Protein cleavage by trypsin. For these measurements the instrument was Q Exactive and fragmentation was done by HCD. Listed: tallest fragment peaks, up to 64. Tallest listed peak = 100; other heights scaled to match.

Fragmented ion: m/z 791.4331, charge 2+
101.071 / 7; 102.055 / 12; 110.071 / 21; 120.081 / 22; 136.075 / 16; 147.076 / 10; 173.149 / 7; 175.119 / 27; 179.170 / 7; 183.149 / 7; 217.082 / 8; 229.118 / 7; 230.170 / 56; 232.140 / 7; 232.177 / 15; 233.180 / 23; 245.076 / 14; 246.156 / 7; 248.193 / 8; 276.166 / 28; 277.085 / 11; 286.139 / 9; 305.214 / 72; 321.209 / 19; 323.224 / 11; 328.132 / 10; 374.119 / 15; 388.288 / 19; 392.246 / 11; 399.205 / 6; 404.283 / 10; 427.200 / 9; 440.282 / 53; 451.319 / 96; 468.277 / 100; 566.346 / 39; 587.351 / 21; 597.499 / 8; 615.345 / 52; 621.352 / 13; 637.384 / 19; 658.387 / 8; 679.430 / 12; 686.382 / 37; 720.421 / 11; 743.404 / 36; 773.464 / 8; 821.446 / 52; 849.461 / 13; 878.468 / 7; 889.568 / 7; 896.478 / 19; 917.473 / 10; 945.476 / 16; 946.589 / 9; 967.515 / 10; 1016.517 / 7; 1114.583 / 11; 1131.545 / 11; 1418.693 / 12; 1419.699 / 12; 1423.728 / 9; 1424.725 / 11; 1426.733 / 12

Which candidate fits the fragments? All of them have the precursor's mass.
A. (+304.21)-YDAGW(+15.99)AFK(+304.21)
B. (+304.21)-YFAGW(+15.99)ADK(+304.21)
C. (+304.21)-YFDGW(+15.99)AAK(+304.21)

Answer: B
Matched b and y ions: 4 for A, 13 for B and 6 for C.

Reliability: very likely
Interpreted peaks:
120.08 immonium F
136.08 immonium Y
305.21 tag ion
440.28 a(1)
451.32 y(1)
468.28 b(1)
566.35 y(2)
587.35 a(2)
615.35 b(2)
637.38 y(3)
658.39 a(3)
686.38 b(3)
743.40 b(4)
821.45 y(4)-H2O
878.47 y(5)-H2O
896.48 y(5)
945.48 b(5)
967.52 y(6)
1016.52 b(6)
1114.58 y(7)
1131.55 b(7)